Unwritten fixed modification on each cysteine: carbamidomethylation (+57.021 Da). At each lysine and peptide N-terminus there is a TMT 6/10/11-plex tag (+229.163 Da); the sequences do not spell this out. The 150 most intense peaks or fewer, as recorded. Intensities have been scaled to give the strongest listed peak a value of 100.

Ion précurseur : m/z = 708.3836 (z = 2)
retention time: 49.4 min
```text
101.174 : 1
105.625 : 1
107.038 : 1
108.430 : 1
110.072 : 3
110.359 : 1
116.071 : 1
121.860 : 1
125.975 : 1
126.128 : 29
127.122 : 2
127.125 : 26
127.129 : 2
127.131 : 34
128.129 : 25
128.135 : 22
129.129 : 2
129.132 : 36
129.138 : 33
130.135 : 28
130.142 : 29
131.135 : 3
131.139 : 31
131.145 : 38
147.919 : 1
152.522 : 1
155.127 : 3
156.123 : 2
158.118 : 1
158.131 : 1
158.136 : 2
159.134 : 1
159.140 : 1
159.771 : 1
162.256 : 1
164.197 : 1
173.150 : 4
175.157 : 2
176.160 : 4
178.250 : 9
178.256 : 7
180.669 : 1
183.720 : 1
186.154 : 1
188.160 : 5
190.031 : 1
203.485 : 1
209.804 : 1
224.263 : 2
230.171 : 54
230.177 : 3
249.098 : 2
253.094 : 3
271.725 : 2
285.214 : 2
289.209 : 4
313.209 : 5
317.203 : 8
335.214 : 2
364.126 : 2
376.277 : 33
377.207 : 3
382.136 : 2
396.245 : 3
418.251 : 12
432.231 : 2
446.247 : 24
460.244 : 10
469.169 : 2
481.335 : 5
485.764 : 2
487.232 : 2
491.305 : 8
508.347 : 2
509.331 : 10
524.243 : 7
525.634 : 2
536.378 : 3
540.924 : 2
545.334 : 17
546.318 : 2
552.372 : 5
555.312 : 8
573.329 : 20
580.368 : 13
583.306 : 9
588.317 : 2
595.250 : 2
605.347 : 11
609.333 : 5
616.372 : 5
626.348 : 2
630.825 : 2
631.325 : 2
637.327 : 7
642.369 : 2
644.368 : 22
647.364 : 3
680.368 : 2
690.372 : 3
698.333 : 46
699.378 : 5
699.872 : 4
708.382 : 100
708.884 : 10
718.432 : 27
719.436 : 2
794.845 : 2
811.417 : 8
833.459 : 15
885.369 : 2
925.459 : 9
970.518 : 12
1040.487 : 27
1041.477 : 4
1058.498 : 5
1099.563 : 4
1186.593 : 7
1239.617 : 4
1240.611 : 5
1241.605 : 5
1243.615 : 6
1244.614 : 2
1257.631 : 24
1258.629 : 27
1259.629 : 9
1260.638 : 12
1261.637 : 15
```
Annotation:
y1 +K	376.277
y2 +D	491.305
y3 +N	605.347
y4 +L	718.432
y5 +D	833.459
y6 +H	970.518
y6(2+)	485.764
y7 +E	1099.563
b1 +S	317.203
b2 +E	446.247
b3 +H	583.306
b4 +D	698.333
b5 +L	811.417
b6 +N	925.459
b7 +D	1040.487
y3-NH3	588.317
a1	289.209
a2	418.251
a3	555.312
parent-H2O(2+)	699.378
parent(2+)	708.382
EHD-H2O internal	364.126
EHD internal	382.136
imm(H)	110.072
cleaved tag	230.171
tag reporter	126.128
tag reporter	127.122
tag reporter	127.125
tag reporter	127.129
tag reporter	127.131
tag reporter	128.129
tag reporter	128.135
tag reporter	129.129
tag reporter	129.132
tag reporter	129.138
tag reporter	130.135
tag reporter	130.142
tag reporter	131.135
tag reporter	131.139
tag reporter	131.145
parent(2+) isotope	708.884
y4 isotope	719.436
Putative IDs: {"SEHDLNDK": "99%"}
Calculated monoisotopic mass: 1414.7458 Da
Precursor error: +4.8 ppm
Backbone bonds with an ion: 7 of 7
Source protein: Peptidyl-prolyl cis-trans isomerase (Dhaf_2997, B8FYU7)
Protein positions: 2-9
Observed mass: 1414.753 Da
Order not shown by the fragments: none

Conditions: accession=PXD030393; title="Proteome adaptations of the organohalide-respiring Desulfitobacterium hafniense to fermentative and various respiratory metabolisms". The material is from Desulfitobacterium hafniense DCB-2. Sample conditions: strain: DCB-2; material: cells; extract: OFF-Gel peptide fraction; fraction: 01. Protease: trypsin. Fragment spectra were generated by HCD and measured on Orbitrap Fusion Lumos.